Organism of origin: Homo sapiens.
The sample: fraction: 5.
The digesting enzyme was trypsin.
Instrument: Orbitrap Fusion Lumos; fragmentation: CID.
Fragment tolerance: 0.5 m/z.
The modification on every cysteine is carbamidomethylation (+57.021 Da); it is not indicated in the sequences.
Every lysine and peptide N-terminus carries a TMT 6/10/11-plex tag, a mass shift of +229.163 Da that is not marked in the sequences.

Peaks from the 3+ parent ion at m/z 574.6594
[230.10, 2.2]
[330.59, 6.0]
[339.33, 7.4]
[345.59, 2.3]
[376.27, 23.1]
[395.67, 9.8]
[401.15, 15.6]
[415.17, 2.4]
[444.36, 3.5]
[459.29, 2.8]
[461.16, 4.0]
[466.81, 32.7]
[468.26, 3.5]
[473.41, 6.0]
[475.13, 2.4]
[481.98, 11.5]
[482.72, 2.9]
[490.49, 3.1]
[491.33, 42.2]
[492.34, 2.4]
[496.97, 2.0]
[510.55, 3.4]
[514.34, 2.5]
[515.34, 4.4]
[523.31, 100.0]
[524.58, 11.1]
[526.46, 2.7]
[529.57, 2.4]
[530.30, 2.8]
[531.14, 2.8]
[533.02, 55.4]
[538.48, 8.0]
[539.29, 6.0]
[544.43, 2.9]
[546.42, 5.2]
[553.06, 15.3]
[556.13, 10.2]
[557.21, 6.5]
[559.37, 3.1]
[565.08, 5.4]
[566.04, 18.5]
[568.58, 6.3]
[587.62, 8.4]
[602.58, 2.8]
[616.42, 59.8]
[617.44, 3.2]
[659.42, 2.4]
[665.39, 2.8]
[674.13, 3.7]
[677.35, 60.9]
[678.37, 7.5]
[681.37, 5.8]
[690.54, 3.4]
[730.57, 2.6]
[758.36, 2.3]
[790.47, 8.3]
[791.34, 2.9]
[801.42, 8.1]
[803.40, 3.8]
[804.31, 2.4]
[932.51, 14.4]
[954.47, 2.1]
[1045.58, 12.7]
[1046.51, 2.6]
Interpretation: SSVINAMLWDK - confident, 99%
PTMs: only the fixed ones
Monoisotopic mass: 1720.9588 Da
Precursor error: -1.4 ppm
Matched intensity: 59%
Bond coverage: 6 of 10
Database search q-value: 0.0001
Species: Homo sapiens
Matched peaks: 376.27 y1, 491.33 y2, 677.35 y3, 790.47 y4, 395.67 y4++, 496.97 y6++, 730.57 b5, 801.42 b6, 401.15 b6++, 932.51 b7, 466.81 b7++, 1045.58 b8, 523.31 b8++, 616.42 b4 or b9++, 492.34 y2 13C, 678.37 y3 13C, 791.34 y4 13C, 1046.51 b8 13C